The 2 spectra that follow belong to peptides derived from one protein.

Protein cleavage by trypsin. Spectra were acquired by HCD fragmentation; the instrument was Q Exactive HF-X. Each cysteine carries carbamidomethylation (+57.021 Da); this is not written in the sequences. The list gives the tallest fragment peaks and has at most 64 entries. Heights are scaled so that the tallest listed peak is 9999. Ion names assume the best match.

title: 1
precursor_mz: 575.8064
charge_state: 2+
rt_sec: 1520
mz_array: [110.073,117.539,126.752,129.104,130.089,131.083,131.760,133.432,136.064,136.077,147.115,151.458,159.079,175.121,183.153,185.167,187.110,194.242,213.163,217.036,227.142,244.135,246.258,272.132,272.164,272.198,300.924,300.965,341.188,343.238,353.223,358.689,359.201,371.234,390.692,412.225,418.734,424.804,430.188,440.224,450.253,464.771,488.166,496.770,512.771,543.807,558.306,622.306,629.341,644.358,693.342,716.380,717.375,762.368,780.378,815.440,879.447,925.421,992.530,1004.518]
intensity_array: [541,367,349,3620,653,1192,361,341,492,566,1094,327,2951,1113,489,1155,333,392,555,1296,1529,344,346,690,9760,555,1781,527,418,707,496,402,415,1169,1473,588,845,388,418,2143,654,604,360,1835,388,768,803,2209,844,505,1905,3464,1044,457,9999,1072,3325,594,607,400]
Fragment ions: 175.121 = y1 +R, 450.253 = y3 +M(ox)K, 622.306 = y5 +GD, 693.342 = y6 +A, 780.378 = y7 +S, 390.692 = y7(2+), 879.447 = y8 +V, 440.224 = y8(2+), 992.530 = y9 +L, 496.770 = y9(2+), 159.079 = b2 +SA, 272.164 = b3 +L, 371.234 = b4 +V, 558.306 = y5-64, 629.341 = y6-64, 716.380 = y7-64, 762.368 = y7-18, 464.771 = y9-64(2+), 353.223 = b4-18, 131.083 = a2, 343.238 = a4, 543.807 = precursor-64(2+), 185.167 = internal-LV-28, 187.110 = internal-VS, 213.163 = internal-LV
Interpretation: SALVSAGDM(ox)KR
Certainty: 0.99

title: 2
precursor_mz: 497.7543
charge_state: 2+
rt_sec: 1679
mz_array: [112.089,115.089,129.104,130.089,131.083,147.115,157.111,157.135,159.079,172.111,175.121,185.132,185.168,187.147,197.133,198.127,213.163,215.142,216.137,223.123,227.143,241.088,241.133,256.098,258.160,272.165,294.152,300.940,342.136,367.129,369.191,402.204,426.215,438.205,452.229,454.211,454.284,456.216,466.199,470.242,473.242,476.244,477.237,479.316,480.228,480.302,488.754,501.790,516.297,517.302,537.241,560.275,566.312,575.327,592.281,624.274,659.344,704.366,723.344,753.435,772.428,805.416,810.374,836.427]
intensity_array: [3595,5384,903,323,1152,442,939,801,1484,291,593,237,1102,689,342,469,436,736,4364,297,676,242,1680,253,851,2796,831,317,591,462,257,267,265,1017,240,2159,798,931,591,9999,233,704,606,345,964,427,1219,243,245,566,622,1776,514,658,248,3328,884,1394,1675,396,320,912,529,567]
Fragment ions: 147.115 = y1 +K, 294.152 = y2 +M(ox), 466.199 = y4 +GD, 537.241 = y5 +A, 624.274 = y6 +S, 723.344 = y7 +V, 836.427 = y8 +L, 159.079 = b2 +SA, 272.165 = b3 +L, 129.104 = y1-18, 130.089 = y1-17, 402.204 = y4-64, 473.242 = y5-64, 560.275 = y6-64, 659.344 = y7-64, 772.428 = y8-64, 131.083 = a2, 488.754 = precursor-18(2+)
Interpretation: SALVSAGDM(ox)K
Certainty: 0.99

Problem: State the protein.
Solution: Large ribosomal subunit protein bL35 (rpmI, A0A1D2KL98, Brochothrix thermosphacta).

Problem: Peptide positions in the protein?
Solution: SALVSAGDMK (47-56), SALVSAGDMKR (47-57).

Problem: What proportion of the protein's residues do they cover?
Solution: That is 11 of 66 residues, so 17%.